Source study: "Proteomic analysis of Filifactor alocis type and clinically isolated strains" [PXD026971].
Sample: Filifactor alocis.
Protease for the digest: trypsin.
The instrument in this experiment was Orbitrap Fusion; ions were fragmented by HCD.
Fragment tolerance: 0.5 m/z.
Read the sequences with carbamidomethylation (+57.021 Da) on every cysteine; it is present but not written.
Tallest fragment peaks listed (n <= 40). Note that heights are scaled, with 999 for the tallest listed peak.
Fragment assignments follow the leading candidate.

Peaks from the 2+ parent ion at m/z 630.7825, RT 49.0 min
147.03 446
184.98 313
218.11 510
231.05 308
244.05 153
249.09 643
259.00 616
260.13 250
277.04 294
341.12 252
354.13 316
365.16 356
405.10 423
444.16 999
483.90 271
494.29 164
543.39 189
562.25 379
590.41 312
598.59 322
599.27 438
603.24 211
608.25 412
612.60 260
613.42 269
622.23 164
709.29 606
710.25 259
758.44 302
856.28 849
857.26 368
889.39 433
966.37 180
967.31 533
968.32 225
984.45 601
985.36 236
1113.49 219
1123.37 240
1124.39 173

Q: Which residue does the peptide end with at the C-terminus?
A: Lysine (K)

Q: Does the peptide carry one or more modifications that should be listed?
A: Yes: oxidation on M1.

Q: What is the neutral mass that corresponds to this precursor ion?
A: 1259.550 Da, calculated as (m/z − 1.00728) × 2.

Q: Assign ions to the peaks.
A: 147.03 (y1+) | 218.11 (y2+) | 365.16 (y3+) | 494.29 (y4+) | 608.25 (y5+) | 709.29 (y6+) | 856.28 (y7+) | 984.45 (y8+) | 1113.49 (y9+) | 277.04 (b2+) | 405.10 (b3+) | 966.37 (y8-H2O+) | 483.90 (y8-H2O++) | 259.00 (b2-H2O+) | 249.09 (a2+) | 710.25 (y6+ isotope) | 857.26 (y7+ isotope) | 985.36 (y8+ isotope)

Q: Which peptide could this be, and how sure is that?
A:
- M(+15.99)EQFTNEFAK	near certain, 99%

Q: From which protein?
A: Uncharacterized protein (HMPREF0389_01034, D6GQQ9), residues 19 to 28.